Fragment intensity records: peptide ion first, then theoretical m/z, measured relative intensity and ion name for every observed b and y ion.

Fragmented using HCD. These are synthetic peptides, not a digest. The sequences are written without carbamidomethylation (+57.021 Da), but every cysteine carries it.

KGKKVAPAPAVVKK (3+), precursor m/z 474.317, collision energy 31
147.113	29	y1
186.124	4	b2
271.195	1	b5(2+)
275.208	17	y2
306.713	16	b6(2+)
314.219	6	b3
321.221	95	y6(2+)
355.240	17	b7(2+)
356.739	1	y7(2+)
374.276	11	y3
390.758	63	b8(2+)
405.266	33	y8(2+)
439.285	10	b9(2+)
440.784	6	y9(2+)
442.314	5	b4
473.345	16	y4
524.337	22	b11(2+)
541.382	6	b5
544.382	21	y5
554.366	3	y11(2+)
573.872	11	b12(2+)
612.419	37	b6
637.919	4	b13(2+)
641.434	100	y6
646.924	18	y13(2+)
709.472	3	b7
712.472	14	y7
780.509	32	b8
809.524	25	y8
880.561	5	y9
948.599	1	b10
979.630	3	y10
1047.667	3	b11
1146.736	3	b12

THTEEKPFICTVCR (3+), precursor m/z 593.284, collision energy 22
175.119	2	y1
239.114	72	b2
335.150	1	y2
340.162	8	b3
348.152	2	y5(2+)
404.694	1	y6(2+)
412.201	2	b7(2+)
434.218	2	y3
469.204	3	b4
485.735	4	b8(2+)
526.754	12	y8(2+)
535.266	8	y4
542.277	9	b9(2+)
590.802	4	y9(2+)
598.247	4	b5
622.292	3	b10(2+)
655.323	7	y10(2+)
672.816	1	b11(2+)
695.296	16	y5
719.844	13	y11(2+)
722.350	1	b12(2+)
726.342	4	b6
770.368	100	y12(2+)
802.366	1	b13(2+)
808.380	5	y6
955.449	2	y7
1052.502	9	y8
1083.547	1	b9

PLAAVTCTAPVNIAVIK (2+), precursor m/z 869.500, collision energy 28
147.113	16	y1
211.144	44	b2
260.197	20	y2
282.181	57	b3
353.218	100	b4
359.265	19	y3
452.287	55	b5
553.334	19	b6
764.432	12	y15(2+)
814.413	12	b8
853.551	48	y8
885.450	20	b9
924.588	20	y9
1025.635	26	y10
1185.666	37	y11
1195.614	12	b12
1286.714	75	y12
1456.819	12	y14

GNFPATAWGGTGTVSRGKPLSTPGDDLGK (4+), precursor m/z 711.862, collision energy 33
147.113	23	y1
172.072	100	b2
204.134	21	y2
317.218	33	y3
319.140	25	b3
351.177	22	y7(2+)
432.245	17	y4
547.272	5	y5
550.285	14	y11(2+)
604.294	7	y6
629.337	4	y19(3+)
648.345	7	y20(3+)
667.352	19	y21(3+)
701.346	70	y7
715.368	5	b22(3+)
720.894	4	y14(2+)
729.378	33	y22(3+)
753.057	12	y23(3+)
786.740	9	y24(3+)
802.394	17	y8
810.419	11	y25(3+)
842.770	40	y26(3+)
889.426	21	y9
892.979	12	y18(2+)
943.503	10	y19(2+)
972.013	19	y20(2+)
1000.524	76	y21(2+)
1093.564	31	y22(2+)
1099.563	17	y11
1129.082	9	y23(2+)
1149.585	6	b24(2+)
1179.606	15	y24(2+)
1215.125	6	y25(2+)

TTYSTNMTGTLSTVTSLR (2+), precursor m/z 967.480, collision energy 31
175.119	41	y1
203.103	43	b2
288.203	5	y2
375.235	18	y3
453.198	5	b4
476.283	45	y4
575.351	17	y5
668.289	6	b6
676.399	23	y6
763.431	64	y7
876.515	36	y8
977.563	29	y9
1034.584	89	y10
1135.632	100	y11
1266.672	26	y12
1380.715	25	y13
1481.763	6	y14